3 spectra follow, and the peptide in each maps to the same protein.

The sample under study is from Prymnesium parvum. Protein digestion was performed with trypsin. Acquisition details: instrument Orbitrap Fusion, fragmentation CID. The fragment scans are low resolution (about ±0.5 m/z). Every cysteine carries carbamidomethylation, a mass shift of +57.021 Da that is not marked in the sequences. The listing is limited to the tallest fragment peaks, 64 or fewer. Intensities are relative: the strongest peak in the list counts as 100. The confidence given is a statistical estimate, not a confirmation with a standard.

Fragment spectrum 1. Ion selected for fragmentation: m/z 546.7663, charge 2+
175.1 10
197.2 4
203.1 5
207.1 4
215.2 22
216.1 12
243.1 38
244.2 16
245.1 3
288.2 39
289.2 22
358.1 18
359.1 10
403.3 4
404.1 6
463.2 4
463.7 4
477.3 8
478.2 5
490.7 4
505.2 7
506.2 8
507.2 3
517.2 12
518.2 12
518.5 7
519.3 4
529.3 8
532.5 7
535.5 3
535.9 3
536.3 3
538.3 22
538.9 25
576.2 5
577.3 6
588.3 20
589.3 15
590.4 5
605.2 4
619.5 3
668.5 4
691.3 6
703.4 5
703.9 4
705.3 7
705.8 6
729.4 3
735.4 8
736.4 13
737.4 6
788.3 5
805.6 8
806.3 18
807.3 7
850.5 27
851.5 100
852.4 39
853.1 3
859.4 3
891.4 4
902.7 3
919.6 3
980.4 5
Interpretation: LEDFANDIR
Probability: 0.99
Assigned peaks:
175.1 10 y1
197.2 4 n/a
203.1 5 n/a
207.1 4 n/a
215.2 22 a2
216.1 12 n/a
243.1 38 b2
244.2 16 n/a
245.1 3 n/a
288.2 39 y2
289.2 22 n/a
358.1 18 b3
359.1 10 n/a
403.3 4 y3
404.1 6 n/a
463.2 4 n/a
463.7 4 n/a
477.3 8 n/a
478.2 5 n/a
490.7 4 n/a
505.2 7 b4
506.2 8 n/a
507.2 3 n/a
517.2 12 y4
518.2 12 n/a
518.5 7 n/a
519.3 4 n/a
529.3 8 n/a
532.5 7 n/a
535.5 3 n/a
535.9 3 n/a
536.3 3 n/a
538.3 22 n/a
538.9 25 n/a
576.2 5 n/a
577.3 6 n/a
588.3 20 y5
589.3 15 n/a
590.4 5 n/a
605.2 4 n/a
619.5 3 n/a
668.5 4 n/a
691.3 6 n/a
703.4 5 n/a
703.9 4 n/a
705.3 7 n/a
705.8 6 n/a
729.4 3 n/a
735.4 8 y6
736.4 13 n/a
737.4 6 n/a
788.3 5 b7-NH3
805.6 8 n/a
806.3 18 n/a
807.3 7 n/a
850.5 27 y7
851.5 100 n/a
852.4 39 n/a
853.1 3 n/a
859.4 3 n/a
891.4 4 n/a
902.7 3 n/a
919.6 3 n/a
980.4 5 n/a

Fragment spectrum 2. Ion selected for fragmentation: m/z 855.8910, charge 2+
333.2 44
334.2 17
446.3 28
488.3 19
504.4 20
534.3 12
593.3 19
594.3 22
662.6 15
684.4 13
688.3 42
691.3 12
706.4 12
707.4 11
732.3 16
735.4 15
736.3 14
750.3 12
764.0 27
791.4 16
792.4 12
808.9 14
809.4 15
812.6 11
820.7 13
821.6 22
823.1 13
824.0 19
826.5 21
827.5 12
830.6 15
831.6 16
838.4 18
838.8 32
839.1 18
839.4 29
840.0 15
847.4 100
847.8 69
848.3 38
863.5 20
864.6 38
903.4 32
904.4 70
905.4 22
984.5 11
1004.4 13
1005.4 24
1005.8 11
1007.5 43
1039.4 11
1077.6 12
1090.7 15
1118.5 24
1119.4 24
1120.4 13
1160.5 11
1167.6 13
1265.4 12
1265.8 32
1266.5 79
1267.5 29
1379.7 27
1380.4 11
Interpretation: NAFIFNTPDSM(+15.99)YFK
Probability: 0.99
Assigned peaks:
333.2 44 b3
334.2 17 n/a
446.3 28 b4
488.3 19 n/a
504.4 20 n/a
534.3 12 n/a
593.3 19 b5
594.3 22 n/a
662.6 15 n/a
684.4 13 n/a
688.3 42 n/a
691.3 12 y5
706.4 12 n/a
707.4 11 b6
732.3 16 n/a
735.4 15 n/a
736.3 14 n/a
750.3 12 n/a
764.0 27 n/a
791.4 16 b7-NH3
792.4 12 n/a
808.9 14 n/a
809.4 15 n/a
812.6 11 n/a
820.7 13 n/a
821.6 22 n/a
823.1 13 n/a
824.0 19 n/a
826.5 21 n/a
827.5 12 n/a
830.6 15 n/a
831.6 16 n/a
838.4 18 n/a
838.8 32 n/a
839.1 18 n/a
839.4 29 n/a
840.0 15 n/a
847.4 100 parent-H2O^2
847.8 69 parent-NH3^2
848.3 38 n/a
863.5 20 n/a
864.6 38 n/a
903.4 32 y7
904.4 70 n/a
905.4 22 n/a
984.5 11 n/a
1004.4 13 y8
1005.4 24 n/a
1005.8 11 n/a
1007.5 43 n/a
1039.4 11 n/a
1077.6 12 n/a
1090.7 15 n/a
1118.5 24 y9
1119.4 24 n/a
1120.4 13 n/a
1160.5 11 n/a
1167.6 13 n/a
1265.4 12 n/a
1265.8 32 y10
1266.5 79 n/a
1267.5 29 n/a
1379.7 27 n/a
1380.4 11 n/a

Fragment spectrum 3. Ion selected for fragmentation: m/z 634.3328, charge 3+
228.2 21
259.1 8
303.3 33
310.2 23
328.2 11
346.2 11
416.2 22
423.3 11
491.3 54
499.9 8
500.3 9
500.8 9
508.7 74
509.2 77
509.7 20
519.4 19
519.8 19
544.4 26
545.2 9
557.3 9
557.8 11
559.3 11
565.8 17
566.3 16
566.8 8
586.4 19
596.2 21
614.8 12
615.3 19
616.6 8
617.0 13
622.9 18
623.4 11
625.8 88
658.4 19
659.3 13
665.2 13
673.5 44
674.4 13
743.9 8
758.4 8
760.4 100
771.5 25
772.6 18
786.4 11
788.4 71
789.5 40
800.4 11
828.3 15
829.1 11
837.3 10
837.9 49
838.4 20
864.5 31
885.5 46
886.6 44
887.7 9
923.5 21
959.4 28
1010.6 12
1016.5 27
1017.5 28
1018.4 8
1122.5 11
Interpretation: VKPSFVLNPMDEQLQR
Probability: 0.99
Assigned peaks:
228.2 21 b2
259.1 8 n/a
303.3 33 y2
310.2 23 n/a
328.2 11 n/a
346.2 11 n/a
416.2 22 y3
423.3 11 n/a
491.3 54 n/a
499.9 8 y8-H2O^2
500.3 9 n/a
500.8 9 n/a
508.7 74 n/a
509.2 77 y8^2
509.7 20 n/a
519.4 19 n/a
519.8 19 n/a
544.4 26 y4
545.2 9 y4 isotope
557.3 9 n/a
557.8 11 n/a
559.3 11 b5
565.8 17 y9^2
566.3 16 n/a
566.8 8 n/a
586.4 19 n/a
596.2 21 n/a
614.8 12 b11^2
615.3 19 n/a
616.6 8 n/a
617.0 13 n/a
622.9 18 n/a
623.4 11 n/a
625.8 88 n/a
658.4 19 b6
659.3 13 n/a
665.2 13 n/a
673.5 44 y5
674.4 13 y5 isotope
743.9 8 b13^2
758.4 8 n/a
760.4 100 n/a
771.5 25 b7
772.6 18 n/a
786.4 11 n/a
788.4 71 y6
789.5 40 y6 isotope
800.4 11 b14^2
828.3 15 n/a
829.1 11 n/a
837.3 10 n/a
837.9 49 y14^2
838.4 20 n/a
864.5 31 n/a
885.5 46 b8
886.6 44 n/a
887.7 9 n/a
923.5 21 n/a
959.4 28 n/a
1010.6 12 n/a
1016.5 27 y8
1017.5 28 n/a
1018.4 8 n/a
1122.5 11 n/a

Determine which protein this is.
Bromo domain-containing protein (AB1Y20_002754, A0AB34JBA4).

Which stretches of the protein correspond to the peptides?
VKPSFVLNPMDEQLQR (55-70), LEDFANDIR (127-135), NAFIFNTPDSMYFK (140-153).

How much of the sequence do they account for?
Coverage: 39 of 377 residues, 10%.